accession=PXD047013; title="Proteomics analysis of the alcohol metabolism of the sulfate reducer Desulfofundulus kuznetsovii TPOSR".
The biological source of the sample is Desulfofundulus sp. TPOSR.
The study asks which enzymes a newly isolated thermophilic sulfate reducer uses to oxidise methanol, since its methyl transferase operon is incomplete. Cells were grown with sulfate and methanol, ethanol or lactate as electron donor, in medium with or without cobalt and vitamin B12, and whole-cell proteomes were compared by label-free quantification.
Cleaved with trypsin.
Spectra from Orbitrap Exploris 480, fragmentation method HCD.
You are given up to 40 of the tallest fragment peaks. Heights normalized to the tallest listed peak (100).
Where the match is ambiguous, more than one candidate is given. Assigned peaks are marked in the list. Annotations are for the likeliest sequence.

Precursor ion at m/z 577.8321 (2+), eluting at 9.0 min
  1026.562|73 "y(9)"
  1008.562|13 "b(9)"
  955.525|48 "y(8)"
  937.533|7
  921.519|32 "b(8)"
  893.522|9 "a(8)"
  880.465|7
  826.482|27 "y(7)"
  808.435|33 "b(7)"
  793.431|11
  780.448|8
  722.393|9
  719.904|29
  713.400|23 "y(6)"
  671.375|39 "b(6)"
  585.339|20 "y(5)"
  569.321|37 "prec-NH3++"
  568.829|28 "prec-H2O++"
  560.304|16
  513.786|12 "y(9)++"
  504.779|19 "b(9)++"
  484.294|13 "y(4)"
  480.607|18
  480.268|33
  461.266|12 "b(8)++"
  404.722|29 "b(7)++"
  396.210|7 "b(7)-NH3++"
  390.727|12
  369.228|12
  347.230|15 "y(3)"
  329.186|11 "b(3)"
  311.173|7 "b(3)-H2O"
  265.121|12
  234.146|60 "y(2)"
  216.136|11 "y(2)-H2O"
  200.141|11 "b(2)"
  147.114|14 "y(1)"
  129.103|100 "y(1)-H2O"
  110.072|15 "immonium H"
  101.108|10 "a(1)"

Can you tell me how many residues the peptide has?
The peptide is 10 residues long.

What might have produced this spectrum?
KAEIQTHISK, 99%